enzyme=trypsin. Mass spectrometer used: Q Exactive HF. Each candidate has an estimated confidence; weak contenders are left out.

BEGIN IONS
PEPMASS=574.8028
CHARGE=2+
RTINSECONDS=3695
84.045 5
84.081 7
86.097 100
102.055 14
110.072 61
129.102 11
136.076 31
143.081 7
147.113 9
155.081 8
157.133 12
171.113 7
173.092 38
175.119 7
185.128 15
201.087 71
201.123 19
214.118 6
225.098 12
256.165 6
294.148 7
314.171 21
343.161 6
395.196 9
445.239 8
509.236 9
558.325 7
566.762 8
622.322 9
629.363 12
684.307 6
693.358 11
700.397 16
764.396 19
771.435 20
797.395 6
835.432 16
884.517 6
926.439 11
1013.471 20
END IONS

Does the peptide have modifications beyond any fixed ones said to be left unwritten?
Yes (oxidation on M10).

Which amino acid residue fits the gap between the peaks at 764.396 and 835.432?
Spacing 71.036 -> alanine (A), residue mass 71.037.

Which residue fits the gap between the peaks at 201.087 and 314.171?
Delta = 113.084; match: leucine or isoleucine (L/I) (residue mass 113.084).

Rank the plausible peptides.
AEIAAALNTM[+15.9949]K
Match confidence: secure
Alternative assignments: nothing close

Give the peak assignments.
147.113 is y1; 294.148 is y2; 395.196 is y3; 509.236 is y4; 622.322 is y5; 693.358 is y6; 764.396 is y7; 835.432 is y8; 201.087 is b2; 314.171 is b3; 129.102 is y1-H2O; 445.239 is y4-CH4SO; 558.325 is y5-CH4SO; 629.363 is y6-CH4SO; 700.397 is y7-CH4SO; 771.435 is y8-CH4SO; 884.517 is y9-CH4SO; 173.092 is a2; 143.081 is int(AA); 157.133 is int(IA-CO); 185.128 is int(IA); 214.118 is int(AAA); 256.165 is int(IAA); 84.045 is E-H2O immonium; 84.081 is K-NH3 immonium; 86.097 is L/I immonium; 102.055 is E immonium

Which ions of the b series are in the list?
b2 and b3.

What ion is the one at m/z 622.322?
The ion y5 gives the peak at m/z 622.322; it corresponds to the last 5 residues (LNTMK), charge 1+.

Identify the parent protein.
ATP synthase subunit b', chloroplastic (LOC100527009, C6T308), residues 146 to 156; it is shared, with other genes numbering 1.

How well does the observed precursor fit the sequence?
Theoretical m/z 574.8026; mass error +0.3 ppm.